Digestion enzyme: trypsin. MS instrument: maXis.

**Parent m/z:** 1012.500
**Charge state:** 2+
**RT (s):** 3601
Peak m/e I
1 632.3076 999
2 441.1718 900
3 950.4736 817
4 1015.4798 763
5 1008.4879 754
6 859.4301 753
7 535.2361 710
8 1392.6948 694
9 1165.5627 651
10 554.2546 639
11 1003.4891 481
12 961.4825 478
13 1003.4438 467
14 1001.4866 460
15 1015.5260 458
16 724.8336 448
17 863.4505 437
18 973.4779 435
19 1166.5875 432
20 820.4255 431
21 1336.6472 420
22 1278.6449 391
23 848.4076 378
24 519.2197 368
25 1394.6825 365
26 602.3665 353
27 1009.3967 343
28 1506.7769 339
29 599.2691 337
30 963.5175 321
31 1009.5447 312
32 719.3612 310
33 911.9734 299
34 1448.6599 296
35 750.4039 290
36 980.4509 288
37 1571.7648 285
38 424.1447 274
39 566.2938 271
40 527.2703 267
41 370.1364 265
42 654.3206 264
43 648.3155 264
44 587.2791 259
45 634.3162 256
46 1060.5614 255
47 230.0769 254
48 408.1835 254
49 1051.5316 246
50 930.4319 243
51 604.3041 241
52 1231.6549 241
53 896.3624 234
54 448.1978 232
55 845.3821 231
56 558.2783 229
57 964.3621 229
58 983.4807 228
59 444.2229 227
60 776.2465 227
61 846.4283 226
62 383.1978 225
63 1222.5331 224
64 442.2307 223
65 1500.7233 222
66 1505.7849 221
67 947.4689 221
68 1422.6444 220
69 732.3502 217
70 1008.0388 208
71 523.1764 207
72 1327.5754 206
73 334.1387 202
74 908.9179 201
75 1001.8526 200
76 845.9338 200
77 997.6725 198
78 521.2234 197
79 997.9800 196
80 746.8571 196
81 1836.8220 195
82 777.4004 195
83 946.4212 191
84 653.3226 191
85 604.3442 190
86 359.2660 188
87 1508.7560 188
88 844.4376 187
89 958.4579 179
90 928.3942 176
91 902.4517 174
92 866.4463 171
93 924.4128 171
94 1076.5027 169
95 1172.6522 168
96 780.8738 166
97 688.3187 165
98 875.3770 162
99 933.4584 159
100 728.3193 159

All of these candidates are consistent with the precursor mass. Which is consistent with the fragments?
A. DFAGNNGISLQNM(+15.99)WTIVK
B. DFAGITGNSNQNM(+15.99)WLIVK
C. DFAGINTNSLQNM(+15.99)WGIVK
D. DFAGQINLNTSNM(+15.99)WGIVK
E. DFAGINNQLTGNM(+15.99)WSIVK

The answer is D, DFAGQINLNTSNM(+15.99)WGIVK.

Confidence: confident
Explained peaks: [(334.1387, "b3"), (359.2660, "y3"), (519.2197, "b5"), (602.3665, "y5"), (632.3076, "b6"), (845.9338, "y15^2"), (846.4283, "y7-17"), (859.4301, "b8"), (863.4505, "y7"), (933.4584, "y8-17"), (950.4736, "y8"), (973.4779, "b9"), (1003.4891, "p-18^2"), (1051.5316, "y9"), (1165.5627, "y10"), (1278.6449, "y11"), (1392.6948, "y12"), (1422.6444, "b13"), (1505.7849, "y13"), (1506.7769, "y13 13C")]